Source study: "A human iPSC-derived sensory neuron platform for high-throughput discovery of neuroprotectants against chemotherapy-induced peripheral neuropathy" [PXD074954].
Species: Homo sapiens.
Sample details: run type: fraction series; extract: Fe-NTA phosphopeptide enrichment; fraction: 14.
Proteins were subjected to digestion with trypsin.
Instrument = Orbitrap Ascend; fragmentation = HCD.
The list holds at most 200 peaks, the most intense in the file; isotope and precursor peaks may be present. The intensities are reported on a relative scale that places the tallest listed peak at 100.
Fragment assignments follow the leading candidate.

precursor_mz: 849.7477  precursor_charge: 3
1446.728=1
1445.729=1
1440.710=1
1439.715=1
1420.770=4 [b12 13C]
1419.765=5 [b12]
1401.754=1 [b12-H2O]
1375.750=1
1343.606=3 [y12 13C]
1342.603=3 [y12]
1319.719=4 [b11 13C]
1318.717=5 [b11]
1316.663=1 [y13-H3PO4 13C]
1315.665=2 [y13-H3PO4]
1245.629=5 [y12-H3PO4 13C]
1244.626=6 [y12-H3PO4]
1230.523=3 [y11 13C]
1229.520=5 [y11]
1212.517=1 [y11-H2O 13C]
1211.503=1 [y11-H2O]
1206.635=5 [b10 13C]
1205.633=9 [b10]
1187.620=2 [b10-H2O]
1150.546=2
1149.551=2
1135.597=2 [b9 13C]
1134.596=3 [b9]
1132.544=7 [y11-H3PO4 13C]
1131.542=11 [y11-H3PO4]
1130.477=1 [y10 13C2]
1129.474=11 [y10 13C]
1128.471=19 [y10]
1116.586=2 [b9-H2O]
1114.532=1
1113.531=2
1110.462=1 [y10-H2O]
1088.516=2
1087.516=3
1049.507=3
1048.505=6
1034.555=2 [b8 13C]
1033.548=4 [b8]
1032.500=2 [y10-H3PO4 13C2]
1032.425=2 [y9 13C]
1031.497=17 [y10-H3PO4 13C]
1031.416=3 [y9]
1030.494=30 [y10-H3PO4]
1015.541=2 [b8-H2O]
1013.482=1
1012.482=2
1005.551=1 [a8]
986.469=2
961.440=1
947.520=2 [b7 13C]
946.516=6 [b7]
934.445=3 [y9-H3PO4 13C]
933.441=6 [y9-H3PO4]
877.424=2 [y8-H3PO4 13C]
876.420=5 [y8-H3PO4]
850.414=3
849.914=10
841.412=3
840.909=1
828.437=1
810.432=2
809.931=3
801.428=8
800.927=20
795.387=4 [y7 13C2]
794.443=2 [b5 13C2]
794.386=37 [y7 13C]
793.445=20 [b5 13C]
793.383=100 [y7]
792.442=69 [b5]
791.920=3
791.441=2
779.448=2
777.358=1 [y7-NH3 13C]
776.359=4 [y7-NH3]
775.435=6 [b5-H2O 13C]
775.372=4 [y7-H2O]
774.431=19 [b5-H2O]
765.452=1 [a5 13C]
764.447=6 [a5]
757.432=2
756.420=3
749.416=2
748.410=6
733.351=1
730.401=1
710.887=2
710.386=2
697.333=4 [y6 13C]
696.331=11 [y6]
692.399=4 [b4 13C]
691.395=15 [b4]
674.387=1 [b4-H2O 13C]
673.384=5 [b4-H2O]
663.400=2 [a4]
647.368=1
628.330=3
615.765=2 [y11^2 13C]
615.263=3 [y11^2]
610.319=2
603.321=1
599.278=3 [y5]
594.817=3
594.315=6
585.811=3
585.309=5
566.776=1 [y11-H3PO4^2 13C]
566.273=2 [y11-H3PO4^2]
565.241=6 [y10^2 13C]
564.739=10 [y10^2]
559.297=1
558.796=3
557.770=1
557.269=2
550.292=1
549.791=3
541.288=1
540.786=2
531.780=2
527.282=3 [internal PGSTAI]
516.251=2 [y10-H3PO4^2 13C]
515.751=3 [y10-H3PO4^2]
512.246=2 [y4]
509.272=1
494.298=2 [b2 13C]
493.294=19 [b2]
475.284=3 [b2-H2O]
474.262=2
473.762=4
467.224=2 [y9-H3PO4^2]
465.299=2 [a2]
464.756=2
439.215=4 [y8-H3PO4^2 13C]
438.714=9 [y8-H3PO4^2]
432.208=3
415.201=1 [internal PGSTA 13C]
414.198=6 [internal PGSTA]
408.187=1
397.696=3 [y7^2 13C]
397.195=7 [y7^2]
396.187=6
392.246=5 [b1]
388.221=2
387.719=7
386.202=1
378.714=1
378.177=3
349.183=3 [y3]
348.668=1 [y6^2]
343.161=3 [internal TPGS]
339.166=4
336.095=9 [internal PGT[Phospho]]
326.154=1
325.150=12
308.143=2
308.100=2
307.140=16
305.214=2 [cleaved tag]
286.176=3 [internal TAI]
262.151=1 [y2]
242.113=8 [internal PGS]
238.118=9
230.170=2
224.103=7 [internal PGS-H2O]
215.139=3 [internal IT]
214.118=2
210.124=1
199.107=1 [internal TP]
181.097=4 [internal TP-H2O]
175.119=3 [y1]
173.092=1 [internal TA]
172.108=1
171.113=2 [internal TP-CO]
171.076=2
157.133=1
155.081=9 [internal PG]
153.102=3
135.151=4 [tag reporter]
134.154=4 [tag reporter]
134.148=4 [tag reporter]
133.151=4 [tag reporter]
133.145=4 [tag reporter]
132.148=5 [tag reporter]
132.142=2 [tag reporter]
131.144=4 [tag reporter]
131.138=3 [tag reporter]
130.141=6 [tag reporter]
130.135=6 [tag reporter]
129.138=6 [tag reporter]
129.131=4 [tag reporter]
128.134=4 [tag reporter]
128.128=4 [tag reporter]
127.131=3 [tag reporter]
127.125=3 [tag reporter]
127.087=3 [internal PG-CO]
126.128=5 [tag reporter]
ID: [TMTpro]-STPTTPGSTAITPGT[Phospho]PPSYSSR
ID confidence: 0.99
Also possible: n/a
PTMs: a TMTpro tag on the N-terminus and phosphorylation on T15
Formula: C100[13C]7H173N26[15N]2O41P
Error: -0.5 ppm
Explained intensity: 75%
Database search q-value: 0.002
Protein match: Microtubule-associated protein 2 (MAP2, P11137)
Protein positions: 1591-1612
Measured neutral mass: 2546.221 Da
Order not fixed by the main ion series: P3-T4, P6-G7, G14-T15